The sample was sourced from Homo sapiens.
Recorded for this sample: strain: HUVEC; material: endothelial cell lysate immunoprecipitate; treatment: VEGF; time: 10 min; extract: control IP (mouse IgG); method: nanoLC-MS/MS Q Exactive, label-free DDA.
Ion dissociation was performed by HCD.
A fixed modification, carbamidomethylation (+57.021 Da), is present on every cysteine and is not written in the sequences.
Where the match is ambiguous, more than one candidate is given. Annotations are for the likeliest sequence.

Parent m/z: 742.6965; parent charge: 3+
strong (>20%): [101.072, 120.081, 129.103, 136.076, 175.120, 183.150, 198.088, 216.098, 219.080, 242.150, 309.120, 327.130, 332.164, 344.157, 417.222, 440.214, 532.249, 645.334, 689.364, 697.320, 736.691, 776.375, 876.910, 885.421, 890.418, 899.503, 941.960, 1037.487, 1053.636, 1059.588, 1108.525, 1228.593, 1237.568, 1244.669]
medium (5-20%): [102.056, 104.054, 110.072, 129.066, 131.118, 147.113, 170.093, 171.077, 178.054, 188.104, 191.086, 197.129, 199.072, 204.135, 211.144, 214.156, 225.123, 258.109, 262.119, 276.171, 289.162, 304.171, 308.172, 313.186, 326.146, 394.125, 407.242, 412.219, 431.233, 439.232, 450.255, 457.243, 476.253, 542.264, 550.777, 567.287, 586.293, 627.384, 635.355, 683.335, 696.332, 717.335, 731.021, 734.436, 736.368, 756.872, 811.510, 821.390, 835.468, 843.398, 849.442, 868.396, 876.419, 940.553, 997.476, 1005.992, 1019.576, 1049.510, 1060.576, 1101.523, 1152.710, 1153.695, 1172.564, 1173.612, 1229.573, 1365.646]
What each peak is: 175.120 y_1 +R, 289.162 y_2 +N, 417.222 y_3 +Q, 532.249 y_4 +D, 645.334 y_5 +I, 776.375 y_6 +M, 890.418 y_7 +N, 1037.487 y_8 +F, 1108.525 y_9 +A, 1237.568 y_10 +E, 683.335 y_11²⁺ +K, 756.872 y_12²⁺ +F, 821.390 y_13²⁺ +E, 885.421 y_14²⁺ +Q, 941.960 y_15²⁺ +I, 1005.992 y_16²⁺ +Q, 1049.510 y_17²⁺ +S, 216.098 b_2 +QS, 344.157 b_3 +Q, 457.243 b_4 +I, 876.419 y_14-H2O²⁺, 876.910 y_14-NH3²⁺, 997.476 y_16-NH3²⁺, 198.088 b_2-H2O, 199.072 b_2-NH3, 326.146 b_3-H2O, 327.130 b_3-NH3, 439.232 b_4-H2O, 440.214 b_4-NH3, 567.287 b_5-H2O, 696.332 b_6-H2O, 697.320 b_6-NH3, 843.398 b_7-H2O, 1101.523 b_9-NH3, 550.777 b_9-H2O²⁺, 1172.564 b_10-NH3, 586.293 b_10-H2O²⁺, 717.335 b_12-NH3²⁺, 101.072 a_1, 188.104 a_2, 736.691 prec-H2O³⁺, 258.109 int QE, 262.119 int FN, 276.171 int FK, 476.253 int FKEA, 102.056 imm(E), 104.054 imm(M), 120.081 imm(F)
Assignment: QSQIQEFKEAFNMIDQNR, probability 0.99
PTMs: none | Formula: C95H148N28O32S | Calculated mass: 2225.0535 Da | Intensity explained: 59% | Bonds covered: 17 of 17 | Neutral mass: 2225.068 Da | Order not fixed by the main ion series: none
Apparently also in the isolation window: LQANPILEAFGNAK (2+, m/z 743.41): 147.113 y_1, 242.150 b_2, 313.186 b_3, 736.368 y_7, 1059.588 y_10, 1244.669 y_12